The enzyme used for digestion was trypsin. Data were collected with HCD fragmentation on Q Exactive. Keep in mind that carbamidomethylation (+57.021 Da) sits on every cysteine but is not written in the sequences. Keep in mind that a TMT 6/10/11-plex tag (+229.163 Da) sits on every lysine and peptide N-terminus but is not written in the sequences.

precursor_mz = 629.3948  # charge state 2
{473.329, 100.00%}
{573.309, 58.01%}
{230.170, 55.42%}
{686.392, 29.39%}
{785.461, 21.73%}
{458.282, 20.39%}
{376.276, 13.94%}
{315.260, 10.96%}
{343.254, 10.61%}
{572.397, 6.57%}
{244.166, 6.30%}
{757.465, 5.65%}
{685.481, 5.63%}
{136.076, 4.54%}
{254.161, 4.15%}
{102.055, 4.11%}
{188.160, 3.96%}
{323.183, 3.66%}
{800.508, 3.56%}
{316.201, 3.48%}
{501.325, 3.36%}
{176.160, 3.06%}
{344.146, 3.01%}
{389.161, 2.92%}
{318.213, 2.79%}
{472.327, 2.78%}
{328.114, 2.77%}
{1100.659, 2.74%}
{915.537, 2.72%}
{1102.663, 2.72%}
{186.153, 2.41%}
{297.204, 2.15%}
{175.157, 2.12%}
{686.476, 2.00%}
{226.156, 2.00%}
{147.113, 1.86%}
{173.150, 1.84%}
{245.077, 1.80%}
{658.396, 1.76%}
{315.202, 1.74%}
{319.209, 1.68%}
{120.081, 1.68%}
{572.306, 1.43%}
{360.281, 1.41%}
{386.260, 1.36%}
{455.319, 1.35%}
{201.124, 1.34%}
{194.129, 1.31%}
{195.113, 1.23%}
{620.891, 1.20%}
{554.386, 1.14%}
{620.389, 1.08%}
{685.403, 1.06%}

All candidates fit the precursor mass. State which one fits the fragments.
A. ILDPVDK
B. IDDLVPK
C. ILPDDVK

Choice B (IDDLVPK).

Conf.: very high
Interpreted peaks: 376.28 is y_1, 473.33 is y_2, 572.40 is y_3, 685.48 is y_4, 800.51 is y_5, 915.54 is y_6, 343.25 is b_1, 458.28 is b_2, 573.31 is b_3, 686.39 is b_4, 785.46 is b_5, 455.32 is y_2-H2O, 554.39 is y_3-H2O, 315.26 is a_1, 658.40 is a_4, 757.47 is a_5, 620.39 is parent-H2O^2+, 344.15 is internal DDL, 230.17 is whole tag, 620.89 is parent-H2O^2+ 13C